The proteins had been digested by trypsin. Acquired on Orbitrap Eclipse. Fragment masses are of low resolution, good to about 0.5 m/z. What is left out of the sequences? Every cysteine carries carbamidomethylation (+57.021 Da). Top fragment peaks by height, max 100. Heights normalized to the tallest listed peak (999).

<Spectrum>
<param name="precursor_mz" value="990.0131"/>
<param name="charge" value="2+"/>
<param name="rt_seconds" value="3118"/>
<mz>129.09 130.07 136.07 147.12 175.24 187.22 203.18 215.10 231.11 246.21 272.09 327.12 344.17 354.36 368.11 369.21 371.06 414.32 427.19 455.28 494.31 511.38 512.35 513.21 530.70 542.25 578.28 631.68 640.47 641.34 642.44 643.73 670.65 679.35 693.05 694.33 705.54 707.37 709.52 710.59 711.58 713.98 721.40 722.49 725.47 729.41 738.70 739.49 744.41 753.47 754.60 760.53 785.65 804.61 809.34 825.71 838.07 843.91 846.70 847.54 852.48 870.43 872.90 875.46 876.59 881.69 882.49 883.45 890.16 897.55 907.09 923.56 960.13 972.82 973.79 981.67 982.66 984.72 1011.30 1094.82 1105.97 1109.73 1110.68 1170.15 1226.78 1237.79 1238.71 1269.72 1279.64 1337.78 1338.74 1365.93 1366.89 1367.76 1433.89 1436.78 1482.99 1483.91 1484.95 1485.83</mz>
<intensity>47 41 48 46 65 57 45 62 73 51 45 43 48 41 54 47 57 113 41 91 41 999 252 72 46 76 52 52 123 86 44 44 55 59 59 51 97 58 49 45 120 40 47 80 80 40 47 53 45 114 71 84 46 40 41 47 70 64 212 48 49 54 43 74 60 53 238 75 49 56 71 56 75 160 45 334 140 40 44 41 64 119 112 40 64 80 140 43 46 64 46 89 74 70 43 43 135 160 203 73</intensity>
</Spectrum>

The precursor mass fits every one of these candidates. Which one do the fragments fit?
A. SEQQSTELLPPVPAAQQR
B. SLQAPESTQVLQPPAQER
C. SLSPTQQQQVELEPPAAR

Candidate C, SLSPTQQQQVELEPPAAR.

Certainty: 99%
Fragment matches: {"y1": 175.24, "y2": 246.21, "y4": 414.32, "y5": 511.38, "y5 isotope": 512.35, "y6": 640.47, "b7-NH3": 725.47, "y7": 753.47, "y7 isotope": 754.60, "y15++": 846.70, "b8-H2O": 852.48, "y8": 882.49, "y8 isotope": 883.45, "y9": 981.67, "y9 isotope": 982.66, "y10": 1109.73, "b11": 1226.78, "y11": 1237.79, "y12": 1365.93, "y12 isotope": 1366.89}